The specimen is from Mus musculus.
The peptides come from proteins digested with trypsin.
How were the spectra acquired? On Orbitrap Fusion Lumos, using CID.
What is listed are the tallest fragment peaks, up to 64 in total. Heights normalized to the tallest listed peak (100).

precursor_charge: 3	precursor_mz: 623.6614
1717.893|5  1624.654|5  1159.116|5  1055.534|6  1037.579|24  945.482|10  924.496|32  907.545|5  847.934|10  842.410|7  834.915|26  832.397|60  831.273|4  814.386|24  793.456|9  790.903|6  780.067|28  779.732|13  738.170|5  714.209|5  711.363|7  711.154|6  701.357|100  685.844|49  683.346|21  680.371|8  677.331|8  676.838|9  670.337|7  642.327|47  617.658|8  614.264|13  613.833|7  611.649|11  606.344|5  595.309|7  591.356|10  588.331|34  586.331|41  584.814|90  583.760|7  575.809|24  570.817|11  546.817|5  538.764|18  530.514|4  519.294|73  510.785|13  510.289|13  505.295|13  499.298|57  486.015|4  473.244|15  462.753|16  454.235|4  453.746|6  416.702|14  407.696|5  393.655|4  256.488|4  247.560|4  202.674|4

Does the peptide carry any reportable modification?
No modifications to list.

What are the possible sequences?
ITHQSLLMLMDSPLNR
Match probability: 0.99

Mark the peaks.
y7-H2O(2+) 407.696
y7(2+) 416.702
b8-H2O(2+) 453.746
b8-NH3(2+) 454.235
b8(2+) 462.753
y8(2+) 473.244
y4 499.298
b9-H2O(2+) 510.289
b9-NH3(2+) 510.785
b9(2+) 519.294
y9(2+) 538.764
b10-H2O(2+) 575.809
b10(2+) 584.814
y5 586.331
y10(2+) 595.309
p-H2O(3+) 617.658
b11(2+) 642.327
b12-H2O(2+) 676.838
b12-NH3(2+) 677.331
b6 680.371
y6-H2O 683.346
b12(2+) 685.844
y6 701.357
b7 793.456
y7-H2O 814.386
y7 832.397
b15(2+) 847.934
b8 924.496
y8 945.482
b9 1037.579